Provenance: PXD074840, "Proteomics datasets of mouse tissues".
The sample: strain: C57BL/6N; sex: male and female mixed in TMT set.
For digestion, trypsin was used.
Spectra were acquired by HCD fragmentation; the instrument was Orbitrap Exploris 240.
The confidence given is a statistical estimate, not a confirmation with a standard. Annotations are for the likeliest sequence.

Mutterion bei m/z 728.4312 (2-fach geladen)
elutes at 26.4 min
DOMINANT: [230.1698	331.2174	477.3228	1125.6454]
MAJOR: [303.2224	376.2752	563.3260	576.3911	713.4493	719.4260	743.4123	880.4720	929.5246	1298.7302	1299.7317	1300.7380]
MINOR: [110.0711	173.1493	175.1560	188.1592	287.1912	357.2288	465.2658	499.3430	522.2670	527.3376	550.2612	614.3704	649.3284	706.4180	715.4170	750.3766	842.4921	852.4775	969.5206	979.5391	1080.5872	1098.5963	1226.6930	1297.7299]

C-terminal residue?
Lysine, K.

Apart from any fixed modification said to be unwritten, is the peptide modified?
Yes - a TMT 6/10/11-plex tag on the N-terminus and a TMT 6/10/11-plex tag on K9.

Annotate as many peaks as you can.
376.2752 -> y1 +K[TMT6plex] | 477.3228 -> y2 +T | 576.3911 -> y3 +V | 713.4493 -> y4 +H | 357.2288 -> y4++ | 842.4921 -> y5 +E | 929.5246 -> y6 +S | 465.2658 -> y6++ | 1125.6454 -> y8 +PV | 563.3260 -> y8++ | 331.2174 -> b1 +[TMT6plex]-T | 527.3376 -> b3 +PV | 614.3704 -> b4 +S | 743.4123 -> b5 +E | 880.4720 -> b6 +H | 979.5391 -> b7 +V | 1080.5872 -> b8 +T | 303.2224 -> a1 | 499.3430 -> a3 | 715.4170 -> a5 | 852.4775 -> a6 | 719.4260 -> parent-H2O++ | 550.2612 -> int PVSEH | 649.3284 -> int PVSEHV | 110.0711 -> imm H | 230.1698 -> cleaved tag

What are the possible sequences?
* [TMT6plex]-TPVSEHVTK[TMT6plex] (99%)

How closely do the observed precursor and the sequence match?
The calculated value is m/z 728.4322, and the resulting error is -1.4 ppm.